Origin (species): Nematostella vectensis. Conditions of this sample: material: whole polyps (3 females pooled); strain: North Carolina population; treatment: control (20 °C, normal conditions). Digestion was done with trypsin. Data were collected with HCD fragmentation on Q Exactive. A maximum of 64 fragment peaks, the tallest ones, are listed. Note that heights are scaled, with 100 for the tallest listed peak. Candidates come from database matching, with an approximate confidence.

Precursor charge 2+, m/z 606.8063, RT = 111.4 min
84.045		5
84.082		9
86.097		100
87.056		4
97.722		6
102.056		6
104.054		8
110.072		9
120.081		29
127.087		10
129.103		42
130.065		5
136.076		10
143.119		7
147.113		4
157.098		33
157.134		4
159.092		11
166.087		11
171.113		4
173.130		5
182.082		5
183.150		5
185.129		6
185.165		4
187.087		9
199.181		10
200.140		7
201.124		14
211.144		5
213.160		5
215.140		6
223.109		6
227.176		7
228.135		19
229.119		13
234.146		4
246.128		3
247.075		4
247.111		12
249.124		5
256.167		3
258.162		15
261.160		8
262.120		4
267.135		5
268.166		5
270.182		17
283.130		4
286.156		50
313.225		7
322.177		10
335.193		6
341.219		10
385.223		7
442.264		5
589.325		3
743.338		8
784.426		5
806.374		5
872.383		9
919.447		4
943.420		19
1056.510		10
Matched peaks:
y1+: 147.113
y2+: 234.146
y3+: 335.193
y6+: 743.338
y7+: 872.383
y8+: 943.420
y9+: 1056.510
b1+: 157.098
b2+: 270.182
b3+: 341.219
a1+: 129.103
a3+: 313.225
internal-LA-CO: 157.134
internal-LA: 185.129
internal-TF: 249.124
E-H2O immonium: 84.045
K-NH3 immonium: 84.082
L/I immonium: 86.097
E immonium: 102.056
F immonium: 120.081
Best hit: (carb)-ILAEC(cam)TFTSK - highly likely, 90%
Modifications: carbamylation on the N-terminus and carbamidomethylation on C5 | Chemical formula: C52H85N13O18S | Error: +10.2 ppm | Intensity explained: 48% | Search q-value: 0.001 | Precursor neutral mass: 1211.598 Da